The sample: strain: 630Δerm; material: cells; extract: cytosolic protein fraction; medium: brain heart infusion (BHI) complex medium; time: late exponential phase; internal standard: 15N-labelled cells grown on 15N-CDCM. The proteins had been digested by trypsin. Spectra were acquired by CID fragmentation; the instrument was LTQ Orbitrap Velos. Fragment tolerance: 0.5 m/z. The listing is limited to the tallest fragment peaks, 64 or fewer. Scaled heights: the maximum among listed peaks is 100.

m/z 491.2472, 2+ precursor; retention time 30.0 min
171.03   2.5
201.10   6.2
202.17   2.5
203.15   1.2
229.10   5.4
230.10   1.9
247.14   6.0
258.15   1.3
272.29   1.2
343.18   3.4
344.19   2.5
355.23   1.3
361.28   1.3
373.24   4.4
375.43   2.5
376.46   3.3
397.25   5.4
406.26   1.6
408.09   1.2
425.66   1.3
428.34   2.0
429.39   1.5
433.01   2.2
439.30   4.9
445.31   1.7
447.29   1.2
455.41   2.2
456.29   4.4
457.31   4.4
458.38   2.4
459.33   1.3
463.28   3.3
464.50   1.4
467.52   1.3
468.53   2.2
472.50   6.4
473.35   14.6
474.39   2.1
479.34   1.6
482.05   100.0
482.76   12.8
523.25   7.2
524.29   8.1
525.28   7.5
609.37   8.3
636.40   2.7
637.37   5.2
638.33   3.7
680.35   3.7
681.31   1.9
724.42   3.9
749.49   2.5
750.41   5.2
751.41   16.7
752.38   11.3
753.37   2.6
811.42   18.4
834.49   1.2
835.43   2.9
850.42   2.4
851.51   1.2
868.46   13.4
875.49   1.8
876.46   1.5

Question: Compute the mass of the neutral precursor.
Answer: The neutral mass is 980.480 Da, from (m/z − 1.00728) × 2.

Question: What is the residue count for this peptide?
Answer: 9 residues long.

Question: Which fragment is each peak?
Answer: 439.30 (y3) | 609.37 (y5) | 724.42 (y6) | 811.42 (y7) | 868.46 (y8) | 171.03 (b2) | 373.24 (b4) | 835.43 (b8) | 850.42 (y8-H2O) | 482.05 (precursor-H2O++)

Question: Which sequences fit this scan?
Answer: LGSDGIYEK - 0.99